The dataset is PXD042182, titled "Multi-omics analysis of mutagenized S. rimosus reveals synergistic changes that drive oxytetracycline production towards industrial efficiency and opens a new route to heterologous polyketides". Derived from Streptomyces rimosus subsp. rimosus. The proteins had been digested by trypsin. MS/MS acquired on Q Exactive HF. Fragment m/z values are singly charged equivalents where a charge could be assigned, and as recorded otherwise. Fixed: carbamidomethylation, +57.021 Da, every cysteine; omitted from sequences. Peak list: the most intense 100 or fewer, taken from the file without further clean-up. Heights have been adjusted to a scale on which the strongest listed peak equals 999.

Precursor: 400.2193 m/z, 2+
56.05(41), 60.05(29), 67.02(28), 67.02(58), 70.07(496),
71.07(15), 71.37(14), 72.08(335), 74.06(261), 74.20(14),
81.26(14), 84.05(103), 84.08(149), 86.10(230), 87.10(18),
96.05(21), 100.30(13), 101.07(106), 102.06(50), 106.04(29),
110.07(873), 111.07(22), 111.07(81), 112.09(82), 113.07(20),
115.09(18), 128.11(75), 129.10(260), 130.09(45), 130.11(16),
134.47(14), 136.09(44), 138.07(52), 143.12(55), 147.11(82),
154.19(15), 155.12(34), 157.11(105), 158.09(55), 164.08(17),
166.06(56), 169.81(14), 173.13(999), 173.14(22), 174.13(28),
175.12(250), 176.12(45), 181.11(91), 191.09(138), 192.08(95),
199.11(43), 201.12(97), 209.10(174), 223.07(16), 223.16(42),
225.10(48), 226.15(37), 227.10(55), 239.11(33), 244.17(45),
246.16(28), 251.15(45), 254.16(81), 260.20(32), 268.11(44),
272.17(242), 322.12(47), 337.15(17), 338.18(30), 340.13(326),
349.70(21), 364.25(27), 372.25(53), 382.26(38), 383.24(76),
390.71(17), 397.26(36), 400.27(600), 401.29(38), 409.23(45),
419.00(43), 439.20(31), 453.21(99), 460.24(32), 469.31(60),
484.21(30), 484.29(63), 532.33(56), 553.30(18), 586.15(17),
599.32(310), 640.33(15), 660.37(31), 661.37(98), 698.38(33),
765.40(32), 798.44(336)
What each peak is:
  60.05 Imm-S
  72.08 Imm-V
  74.06 a1
  84.08 Imm-K-NH3
  86.10 Imm-L/I
  87.10 Imm-L/I M+1
  110.07 Imm-H
  111.07 Imm-H M+1
  129.10 y1-H2O
  130.09 y1-NH3
  130.11 y1-H2O M+1
  147.11 y1
  173.13 a2
  174.13 a2 M+1
  201.12 b2
  260.20 y2
  322.12 int DSH-H2O
  338.18 int SHI
  340.13 int DSH
  349.70 y6++
  397.26 y3
  439.20 int VDSH
  453.21 int DSHI
  484.29 y4
  599.32 y5
  698.38 y6
Putative IDs:
- TVDSHIK | 99%
PTMs: none; Chemical formula: C34H58N10O12; Monoisotopic mass: 798.4236 Da; Bonds covered: 6 of 6; Precursor neutral mass: 798.424 Da